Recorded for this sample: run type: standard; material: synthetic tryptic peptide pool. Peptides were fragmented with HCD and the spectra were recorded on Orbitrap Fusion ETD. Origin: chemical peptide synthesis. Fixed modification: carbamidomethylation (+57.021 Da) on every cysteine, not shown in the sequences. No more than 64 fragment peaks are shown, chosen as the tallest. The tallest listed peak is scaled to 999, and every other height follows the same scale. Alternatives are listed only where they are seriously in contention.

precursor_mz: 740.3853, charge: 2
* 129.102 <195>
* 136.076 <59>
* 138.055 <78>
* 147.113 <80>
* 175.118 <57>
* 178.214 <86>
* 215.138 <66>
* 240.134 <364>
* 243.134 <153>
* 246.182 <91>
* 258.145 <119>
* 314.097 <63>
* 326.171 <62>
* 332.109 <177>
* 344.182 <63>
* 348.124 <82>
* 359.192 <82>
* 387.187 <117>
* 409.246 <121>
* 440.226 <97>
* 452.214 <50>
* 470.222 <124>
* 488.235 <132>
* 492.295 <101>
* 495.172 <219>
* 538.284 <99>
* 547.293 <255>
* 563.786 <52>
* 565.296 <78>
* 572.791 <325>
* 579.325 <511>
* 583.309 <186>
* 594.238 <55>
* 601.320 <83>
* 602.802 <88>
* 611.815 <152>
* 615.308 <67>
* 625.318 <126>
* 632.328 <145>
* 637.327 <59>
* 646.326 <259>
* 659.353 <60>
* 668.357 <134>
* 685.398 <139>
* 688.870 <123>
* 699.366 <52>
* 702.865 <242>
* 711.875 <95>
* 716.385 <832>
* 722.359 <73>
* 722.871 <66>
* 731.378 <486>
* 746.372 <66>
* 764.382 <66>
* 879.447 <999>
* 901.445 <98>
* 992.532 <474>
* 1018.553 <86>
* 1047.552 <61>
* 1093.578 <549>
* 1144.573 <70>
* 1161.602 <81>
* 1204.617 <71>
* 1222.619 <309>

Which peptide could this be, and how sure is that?
- GSLETLYHSRFLG (prob. 0.99)

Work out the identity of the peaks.
136.076: imm Y; 215.138: internal-TL; 240.134: b(3)-H2O+; 243.134: internal-LE; 258.145: b(3)+; 326.171: internal-LET-H2O; 344.182: internal-LET; 359.192: a(4)+; 387.187: b(4)+; 440.226: y(7)++; 470.222: b(5)-H2O+; 488.235: b(5)+; 492.295: y(4)+; 538.284: y(9)-H2O++; 547.293: y(9)++; 563.786: b(10)-H2O++; 572.791: b(10)++; 579.325: y(5)+; 583.309: b(6)-H2O+; 601.320: b(6)+; 611.815: y(10)++; 646.326: b(11)++; 659.353: y(11)-H2O++; 668.357: y(11)++; 702.865: b(12)++; 711.875: y(12)++; 716.385: y(6)+; 731.378: parent-H2O++; 746.372: b(7)-H2O+; 764.382: b(7)+; 879.447: y(7)+; 901.445: b(8)+; 992.532: y(8)+; 1093.578: y(9)+; 1144.573: b(10)+; 1204.617: y(10)-H2O+; 1222.619: y(10)+

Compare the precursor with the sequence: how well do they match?
m/z calculated: 740.3832. Resulting error: +2.9 ppm.

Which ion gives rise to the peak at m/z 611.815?
The peak at m/z 611.815 comes from y(10)++, that is, the last 10 residues (ETLYHSRFLG), charge 2+.

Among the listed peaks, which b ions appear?
b3, b4, b5, b6, b7, b8, b10, b11 and b12.

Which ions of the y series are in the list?
y4, y5, y6, y7, y8, y9, y10, y11 and y12.